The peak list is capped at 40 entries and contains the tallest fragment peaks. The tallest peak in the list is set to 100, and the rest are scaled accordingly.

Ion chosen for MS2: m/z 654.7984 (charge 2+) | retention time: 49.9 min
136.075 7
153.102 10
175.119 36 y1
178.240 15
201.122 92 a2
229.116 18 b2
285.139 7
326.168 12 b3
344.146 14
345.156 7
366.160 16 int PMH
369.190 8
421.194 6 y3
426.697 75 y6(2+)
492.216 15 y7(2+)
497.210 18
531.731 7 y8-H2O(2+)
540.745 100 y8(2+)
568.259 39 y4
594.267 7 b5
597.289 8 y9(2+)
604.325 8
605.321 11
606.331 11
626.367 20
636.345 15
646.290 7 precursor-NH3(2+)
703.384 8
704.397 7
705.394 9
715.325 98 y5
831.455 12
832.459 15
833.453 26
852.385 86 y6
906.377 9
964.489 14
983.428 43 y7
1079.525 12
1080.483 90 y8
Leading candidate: DLPMHFFMDR
Reliability: very strong
Molecular formula: C59H85N15O15S2
Theoretical neutral mass: 1307.5791 Da
Precursor mass error: +2.4 ppm
Matched intensity: 74%
Cleavages seen: 8 of 9
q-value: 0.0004
From protein: Uncharacterized protein (I4F81_009572, A0ACC3CA53)
Location: 349-358
Measured neutral mass: 1307.582 Da
Order taken from the database: M8-D9

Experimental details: This sample is of Pyropia haitanensis origin. Proteins were digested with trypsin. MS2 spectra: HCD, acquired on Orbitrap Fusion Lumos.